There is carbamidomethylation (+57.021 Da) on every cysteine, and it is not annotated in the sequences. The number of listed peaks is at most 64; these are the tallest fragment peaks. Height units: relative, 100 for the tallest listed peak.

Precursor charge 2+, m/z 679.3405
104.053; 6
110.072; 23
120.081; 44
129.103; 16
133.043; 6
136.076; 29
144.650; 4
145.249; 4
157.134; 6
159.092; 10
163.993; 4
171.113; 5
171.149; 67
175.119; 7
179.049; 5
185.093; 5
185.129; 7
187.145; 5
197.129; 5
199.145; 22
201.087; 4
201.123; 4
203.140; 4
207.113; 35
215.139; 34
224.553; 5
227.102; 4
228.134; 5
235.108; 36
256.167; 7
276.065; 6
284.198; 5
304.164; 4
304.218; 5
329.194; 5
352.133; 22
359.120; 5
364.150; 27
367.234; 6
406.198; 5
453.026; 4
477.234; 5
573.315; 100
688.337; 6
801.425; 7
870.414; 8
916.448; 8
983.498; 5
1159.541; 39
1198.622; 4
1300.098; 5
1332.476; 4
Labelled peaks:
y1 +R	175.12
y3 +GP	329.19
y5 +PF	573.32
y6 +D	688.34
y7 +L	801.43
y8 +D	916.45
y11 +GGE	1159.54
b2 +VV	199.15
b3 +G	256.17
a2	171.15
int GGED	359.12
imm(F)	120.08
Rank 1: VVGGEDLDPFGPR
Probability: 99%
Modified residues: none
Formula: C60H92N16O20
Monoisotopic mass: 1356.6674 Da
Mass error: -0.7 ppm
Matched intensity: 45%
Cleavage: one end was not made by the enzyme
Order not shown by the fragments: G4-E5, P9-F10, G11-P12

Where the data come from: Source organism: Homo sapiens. Label-free quantitative proteomics of microvessels isolated from human brain samples to measure drug-metabolizing enzymes, transporters and other proteins for use in physiologically based pharmacokinetic models. The samples are individual donor brains. The sample: material: brain microvessels; extract: tryptic peptides (FASP). Peptides were produced with trypsin as the protease. Instrument and fragmentation method: Q Exactive HF, HCD.